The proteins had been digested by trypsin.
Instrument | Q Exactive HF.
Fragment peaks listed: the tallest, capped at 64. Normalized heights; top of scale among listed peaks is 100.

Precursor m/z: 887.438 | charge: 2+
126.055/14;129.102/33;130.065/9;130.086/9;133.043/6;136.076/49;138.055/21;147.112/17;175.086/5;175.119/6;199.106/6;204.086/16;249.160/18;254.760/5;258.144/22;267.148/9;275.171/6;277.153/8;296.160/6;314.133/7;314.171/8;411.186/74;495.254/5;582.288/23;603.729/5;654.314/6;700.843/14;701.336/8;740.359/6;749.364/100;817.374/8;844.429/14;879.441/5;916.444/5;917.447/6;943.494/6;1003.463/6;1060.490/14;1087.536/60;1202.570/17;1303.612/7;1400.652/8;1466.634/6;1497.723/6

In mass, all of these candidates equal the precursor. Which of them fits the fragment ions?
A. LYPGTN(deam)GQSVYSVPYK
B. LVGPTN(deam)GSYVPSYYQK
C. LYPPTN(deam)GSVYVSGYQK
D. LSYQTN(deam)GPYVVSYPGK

Option C.

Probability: 99%
Fragment matches: 129.10 y1-H2O; 130.09 y1-NH3; 136.08 immonium Y; 147.11 y1; 199.11 internal PT; 249.16 a2; 258.14 y2-NH3; 275.17 y2; 277.15 b2; 296.16 internal PPT; 314.13 internal PTN(deam); 411.19 internal PPTN(deam); 495.25 y4; 582.29 y5; 700.84 y13++; 740.36 y14-H2O++; 749.36 y14++; 844.43 y7; 943.49 y8; 1087.54 y10; 1202.57 y11; 1303.61 y12; 1400.65 y13; 1497.72 y14